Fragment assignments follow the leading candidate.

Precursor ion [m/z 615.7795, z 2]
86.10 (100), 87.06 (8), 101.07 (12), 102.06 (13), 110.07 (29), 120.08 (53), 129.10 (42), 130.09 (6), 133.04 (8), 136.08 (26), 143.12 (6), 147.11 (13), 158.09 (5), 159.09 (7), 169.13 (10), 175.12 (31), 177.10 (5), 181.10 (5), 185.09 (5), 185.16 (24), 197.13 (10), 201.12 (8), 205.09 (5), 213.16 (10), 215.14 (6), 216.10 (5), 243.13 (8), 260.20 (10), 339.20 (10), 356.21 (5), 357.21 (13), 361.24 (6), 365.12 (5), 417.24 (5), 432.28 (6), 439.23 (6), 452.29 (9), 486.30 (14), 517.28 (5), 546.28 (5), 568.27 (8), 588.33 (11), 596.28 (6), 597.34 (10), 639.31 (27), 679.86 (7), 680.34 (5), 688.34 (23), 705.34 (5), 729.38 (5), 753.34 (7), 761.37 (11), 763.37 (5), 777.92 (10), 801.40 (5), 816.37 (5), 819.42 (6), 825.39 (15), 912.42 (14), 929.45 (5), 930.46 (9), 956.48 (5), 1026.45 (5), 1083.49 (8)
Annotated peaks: imm. F (120.08), y(1) (175.12), y(5) (639.31), imm. Y (136.08), y(6) (825.39), y(7) (912.42), imm. E (102.06), imm. N (87.06), y(9) (1083.49), y(4) (568.27), imm. W (159.09), y(3) (439.23), b(2) (205.09), a(2) (177.10), y(8) (1026.45), y(1)-NH3 (158.09)
Assignment: FGNSWAETYR, probability 99%
Chemical formula: C56H75N15O17; Mass error: -1.7 ppm; Bonds covered: 8 of 9; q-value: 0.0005; Source protein: Aflatoxin B1 aldehyde reductase member 2 (AKR7A2, O43488); Species: Homo sapiens; Stretches of unproven order: T8-Y9

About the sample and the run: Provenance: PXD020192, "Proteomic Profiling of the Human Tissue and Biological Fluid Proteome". Source organism: Homo sapiens. The proteins were cleaved with trypsin. Mass spectrometer: Q Exactive HF. Fragmentation method: HCD.